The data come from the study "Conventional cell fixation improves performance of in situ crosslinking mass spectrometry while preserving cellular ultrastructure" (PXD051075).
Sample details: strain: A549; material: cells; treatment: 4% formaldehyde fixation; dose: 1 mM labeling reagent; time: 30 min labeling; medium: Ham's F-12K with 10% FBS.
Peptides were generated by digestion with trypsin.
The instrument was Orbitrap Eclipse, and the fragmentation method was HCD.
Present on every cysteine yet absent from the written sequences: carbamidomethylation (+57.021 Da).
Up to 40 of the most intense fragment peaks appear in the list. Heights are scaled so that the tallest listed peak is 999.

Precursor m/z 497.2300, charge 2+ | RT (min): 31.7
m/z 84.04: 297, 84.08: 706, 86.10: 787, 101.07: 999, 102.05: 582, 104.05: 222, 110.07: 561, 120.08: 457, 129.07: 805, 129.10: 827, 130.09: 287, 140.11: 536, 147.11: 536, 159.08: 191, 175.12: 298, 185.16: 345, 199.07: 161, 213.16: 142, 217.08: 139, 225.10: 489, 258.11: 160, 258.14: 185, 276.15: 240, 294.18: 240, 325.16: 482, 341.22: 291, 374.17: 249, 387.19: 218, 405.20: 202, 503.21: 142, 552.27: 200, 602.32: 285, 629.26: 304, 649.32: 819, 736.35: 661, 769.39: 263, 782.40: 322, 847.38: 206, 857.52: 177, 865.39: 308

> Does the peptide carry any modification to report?
None.

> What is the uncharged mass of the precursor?
From (m/z − 1.00728) × 2 we get 992.445 Da.

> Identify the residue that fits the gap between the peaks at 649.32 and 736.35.
Subtraction gives 87.03, which matches the residue mass of serine (S) (87.03).

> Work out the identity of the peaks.
a2 at 101.07, y1-H2O at 129.10, y5 at 649.32, b2 at 129.07, K-NH3 immonium at 84.08, y6 at 736.35, E immonium at 102.05, y1 at 147.11, y5++ at 325.16, F immonium at 120.08, y7 at 865.39, E-H2O immonium at 84.04, y1-NH3 at 130.09, int PFE at 374.17, y2 at 276.15, y3-H2O at 387.19, y7-H2O at 847.38, y3 at 405.20, y4 at 552.27, y2-H2O at 258.14, int ES-H2O at 199.07, b3 at 258.11, int PFEE at 503.21, int ES at 217.08

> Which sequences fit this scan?
#1 GAESPFEEK | almost certain

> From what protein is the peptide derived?
Microtubule-associated protein 1B (MAP1B, P46821, Homo sapiens), residues 1424 to 1432.

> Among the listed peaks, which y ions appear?
y1, y2, y3, y4, y5, y6 and y7.

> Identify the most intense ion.
The peak at m/z 101.07 belongs to a2, i.e. the first 2 residues (GA), charge 1+, minus CO.

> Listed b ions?
b2 and b3.